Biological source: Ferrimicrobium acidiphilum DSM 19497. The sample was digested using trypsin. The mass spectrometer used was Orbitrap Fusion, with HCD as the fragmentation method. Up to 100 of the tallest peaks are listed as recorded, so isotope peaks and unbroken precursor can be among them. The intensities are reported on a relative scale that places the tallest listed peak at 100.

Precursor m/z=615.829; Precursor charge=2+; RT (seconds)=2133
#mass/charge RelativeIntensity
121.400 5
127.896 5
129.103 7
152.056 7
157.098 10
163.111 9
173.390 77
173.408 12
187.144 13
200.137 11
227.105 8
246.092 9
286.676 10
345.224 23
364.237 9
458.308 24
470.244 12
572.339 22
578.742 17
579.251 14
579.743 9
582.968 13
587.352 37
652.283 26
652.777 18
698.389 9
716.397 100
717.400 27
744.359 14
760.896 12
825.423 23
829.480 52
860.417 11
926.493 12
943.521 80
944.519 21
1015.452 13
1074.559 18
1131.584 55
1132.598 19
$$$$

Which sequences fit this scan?
VGMNLEELGLR - 99%

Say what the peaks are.
129.10: a2, 157.10: b2, 246.09: int. MN, 345.22: y3, 458.31: y4, 587.35: y5, 698.39: y6-H2O, 716.40: y6, 717.40: y6 M+1, 829.48: y7, 926.49: y8-NH3, 943.52: y8, 944.52: y8 M+1, 1074.56: y9, 1131.58: y10, 1132.60: y10 M+1

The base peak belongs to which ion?
The ion y6 accounts for m/z 716.397: the last 6 residues (EELGLR), charge 1+.

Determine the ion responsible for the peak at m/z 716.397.
The ion observed at m/z 716.397 is y6. It represents the last 6 residues (EELGLR), charge 1+.